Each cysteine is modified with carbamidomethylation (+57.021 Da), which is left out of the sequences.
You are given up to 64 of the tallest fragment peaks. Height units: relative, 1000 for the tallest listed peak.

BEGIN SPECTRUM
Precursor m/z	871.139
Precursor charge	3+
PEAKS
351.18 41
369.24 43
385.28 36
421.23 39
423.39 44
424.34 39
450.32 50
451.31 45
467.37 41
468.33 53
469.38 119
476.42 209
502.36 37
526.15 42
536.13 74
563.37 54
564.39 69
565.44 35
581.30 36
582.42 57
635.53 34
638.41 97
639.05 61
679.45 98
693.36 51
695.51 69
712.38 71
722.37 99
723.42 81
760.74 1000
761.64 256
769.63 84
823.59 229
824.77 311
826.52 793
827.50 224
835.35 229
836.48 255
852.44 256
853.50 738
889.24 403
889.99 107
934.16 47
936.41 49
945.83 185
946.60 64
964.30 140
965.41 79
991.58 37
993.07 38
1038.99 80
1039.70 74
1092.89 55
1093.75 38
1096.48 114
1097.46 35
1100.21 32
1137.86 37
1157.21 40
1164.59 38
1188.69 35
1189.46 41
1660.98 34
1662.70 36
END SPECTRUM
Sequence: [Carbamyl]-TYLDWLEQPFPGAVPSLRPLLR [low]
Identified fragments: 476.42 [y8^2], 638.41 [y12^2], 760.74 [y14^2], 824.77 [y15^2], 889.24 [y16^2], 945.83 [y17^2], 1096.48 [y19^2], 421.23 [b3], 536.13 [b4], 722.37 [b5], 835.35 [b6], 964.30 [b7], 1189.46 [b9], 836.48 [y7-18], 965.41 [b7 M+1]

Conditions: The study's record names Homo sapiens and Mus musculus. Sample details: method: CID, ion trap MS/MS peak list (MaxQuant). Cleaved with trypsin. Fragment masses are of low resolution, good to about 0.5 m/z.